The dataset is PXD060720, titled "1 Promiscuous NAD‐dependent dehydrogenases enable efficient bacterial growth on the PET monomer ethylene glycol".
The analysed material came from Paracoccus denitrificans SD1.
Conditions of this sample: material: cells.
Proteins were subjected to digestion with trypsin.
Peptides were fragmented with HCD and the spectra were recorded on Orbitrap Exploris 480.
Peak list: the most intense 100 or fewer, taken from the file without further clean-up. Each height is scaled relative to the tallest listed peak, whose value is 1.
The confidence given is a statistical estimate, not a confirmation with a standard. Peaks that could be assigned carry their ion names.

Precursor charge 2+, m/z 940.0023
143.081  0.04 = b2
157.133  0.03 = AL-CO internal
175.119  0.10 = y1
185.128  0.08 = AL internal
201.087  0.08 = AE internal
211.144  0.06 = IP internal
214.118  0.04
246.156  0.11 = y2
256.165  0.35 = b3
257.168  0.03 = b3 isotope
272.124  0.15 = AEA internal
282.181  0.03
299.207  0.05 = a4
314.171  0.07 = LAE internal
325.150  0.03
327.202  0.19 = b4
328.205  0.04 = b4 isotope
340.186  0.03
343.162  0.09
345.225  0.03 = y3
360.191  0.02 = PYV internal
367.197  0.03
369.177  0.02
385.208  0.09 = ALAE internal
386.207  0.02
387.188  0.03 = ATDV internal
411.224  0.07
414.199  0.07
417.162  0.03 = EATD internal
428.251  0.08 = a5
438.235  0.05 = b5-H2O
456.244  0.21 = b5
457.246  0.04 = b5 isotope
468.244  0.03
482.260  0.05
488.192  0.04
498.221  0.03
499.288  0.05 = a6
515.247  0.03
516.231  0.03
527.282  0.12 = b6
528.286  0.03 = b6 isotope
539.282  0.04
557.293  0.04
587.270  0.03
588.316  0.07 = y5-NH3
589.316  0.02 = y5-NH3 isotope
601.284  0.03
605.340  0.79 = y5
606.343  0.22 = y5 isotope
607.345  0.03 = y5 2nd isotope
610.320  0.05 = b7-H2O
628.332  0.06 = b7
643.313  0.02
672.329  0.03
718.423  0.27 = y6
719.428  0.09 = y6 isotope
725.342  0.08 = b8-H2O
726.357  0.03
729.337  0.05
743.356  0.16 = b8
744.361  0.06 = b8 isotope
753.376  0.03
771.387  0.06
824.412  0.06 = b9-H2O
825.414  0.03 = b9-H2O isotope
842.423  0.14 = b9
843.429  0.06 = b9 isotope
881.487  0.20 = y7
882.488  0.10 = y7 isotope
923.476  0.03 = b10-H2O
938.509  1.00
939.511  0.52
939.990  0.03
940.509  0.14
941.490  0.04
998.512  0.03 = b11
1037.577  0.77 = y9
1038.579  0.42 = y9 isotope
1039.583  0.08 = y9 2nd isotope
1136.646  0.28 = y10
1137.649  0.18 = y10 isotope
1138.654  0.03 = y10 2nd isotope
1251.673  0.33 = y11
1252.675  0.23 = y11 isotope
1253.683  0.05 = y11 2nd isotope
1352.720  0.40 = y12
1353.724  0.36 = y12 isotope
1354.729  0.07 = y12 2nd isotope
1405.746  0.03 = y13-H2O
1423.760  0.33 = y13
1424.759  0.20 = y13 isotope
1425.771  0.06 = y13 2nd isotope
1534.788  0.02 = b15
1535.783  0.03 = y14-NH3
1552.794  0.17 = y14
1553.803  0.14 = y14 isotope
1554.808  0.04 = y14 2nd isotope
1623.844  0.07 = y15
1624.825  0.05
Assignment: AALAEATDVVGYIPYVAR
Probability: 99%
Elemental formula: C86H135N21O26; Theoretical neutral mass: 1877.9887 Da; Error: +0.7 ppm; Share of listed intensity explained: 76%; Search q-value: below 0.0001; From protein: Precorrin-3 methyltransferase (Pden_2536, A1B529); Taxon: Paracoccus denitrificans; Residues whose order the peaks leave open: V10-G11, P14-Y15